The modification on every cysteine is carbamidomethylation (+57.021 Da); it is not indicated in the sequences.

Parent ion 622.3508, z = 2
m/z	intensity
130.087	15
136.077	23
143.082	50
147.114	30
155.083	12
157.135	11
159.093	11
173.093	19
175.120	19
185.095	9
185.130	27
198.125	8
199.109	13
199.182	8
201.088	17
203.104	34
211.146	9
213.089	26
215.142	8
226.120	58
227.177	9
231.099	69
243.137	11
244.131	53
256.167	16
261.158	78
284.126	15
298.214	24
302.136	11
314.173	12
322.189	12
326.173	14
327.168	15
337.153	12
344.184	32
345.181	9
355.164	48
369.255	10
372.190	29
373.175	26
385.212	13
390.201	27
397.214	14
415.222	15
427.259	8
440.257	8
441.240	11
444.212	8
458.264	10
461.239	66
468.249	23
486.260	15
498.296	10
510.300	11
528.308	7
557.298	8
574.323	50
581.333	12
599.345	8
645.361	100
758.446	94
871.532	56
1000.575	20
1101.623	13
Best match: AATELLALAENK [99%]
Modifications: none | Molecular formula: C54H94N14O19 | Monoisotopic mass: 1242.6820 Da | Mass error: +4.1 ppm | Neutral mass: 1242.687 Da | Stretches of unproven order: none
Ions assigned: 645.36 (y6), 758.45 (y7), 261.16 (y2), 231.10 (TE internal), 461.24 (y4), 226.12 (b3-H2O), 871.53 (y8), 244.13 (b3), 574.32 (y5), 143.08 (b2), 355.16 (b4-H2O), 203.10 (TE-CO internal), 344.18 (TEL internal), 147.11 (y1), 372.19 (y3-H2O), 185.13 (LA internal), 390.20 (y3), 373.18 (b4), 213.09 (TE-H2O internal), 298.21 (LLA internal), 468.25 (b5-H2O), 1000.58 (y9), 173.09 (AT internal), 201.09 (AE internal), 256.17 (ALA internal), 130.09 (y1-NH3), 284.13 (ATE-H2O internal), 486.26 (b5), 415.22 (ATEL internal), 326.17 (TEL-H2O internal), 1101.62 (y10), 385.21 (ALAE internal), 581.33 (b6-H2O), 314.17 (LAE internal), 155.08 (AT-H2O internal), 157.14 (LA-CO internal), 243.14 (EL internal), 302.14 (ATE internal), 458.26 (a5), 369.26 (LALA internal), 345.18 (a4), 227.18 (LL internal), 557.30 (y5-NH3), 199.18 (LL-CO internal), 427.26 (y8-H2O^2), 215.14 (EL-CO internal), 444.21 (y4-NH3), 599.35 (b6)

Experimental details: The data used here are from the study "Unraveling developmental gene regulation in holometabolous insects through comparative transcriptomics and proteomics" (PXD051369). The analysed material came from Bombyx mori. Sample conditions: material: whole animal; time: egg, freshly laid (white); stage: egg. The digesting enzyme was trypsin. Acquisition: HCD on Orbitrap Exploris 480.